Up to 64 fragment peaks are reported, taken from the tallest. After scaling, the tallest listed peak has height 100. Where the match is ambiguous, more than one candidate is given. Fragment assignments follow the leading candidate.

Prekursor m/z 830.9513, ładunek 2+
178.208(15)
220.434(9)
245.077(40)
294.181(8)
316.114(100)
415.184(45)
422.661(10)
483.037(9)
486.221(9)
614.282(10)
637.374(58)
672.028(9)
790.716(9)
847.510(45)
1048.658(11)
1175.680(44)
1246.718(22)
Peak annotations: [(245.08, "b2"), (294.18, "y2"), (316.11, "b3"), (415.18, "b4"), (486.22, "b5"), (614.28, "b7"), (637.37, "y5"), (847.51, "y7"), (1175.68, "y11"), (1246.72, "y12")]
Best candidate: (fo)-SEAVAGASLPLPFVFK
How sure: strong, 90%
Mods: formylation on the N-terminus; Theoretical neutral mass: 1659.8872 Da; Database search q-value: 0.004; Protein: 60S ribosomal protein L4 (LOC113508986, A0A7E5X5U8); Position in protein: 17-32; Organism: Trichoplusia ni; Precursor neutral mass: 1659.888 Da; Stretches of unproven order: S1-E2, G6-A7, S8-L9, P10-L11, P12-V14, F15-K16

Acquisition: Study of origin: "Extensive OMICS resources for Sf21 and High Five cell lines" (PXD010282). Species in the dataset: Spodoptera frugiperda and Trichoplusia ni. enzyme=trypsin. The peak lists were processed by MaxQuant, which moves fragments of known charge to their 1+ m/z.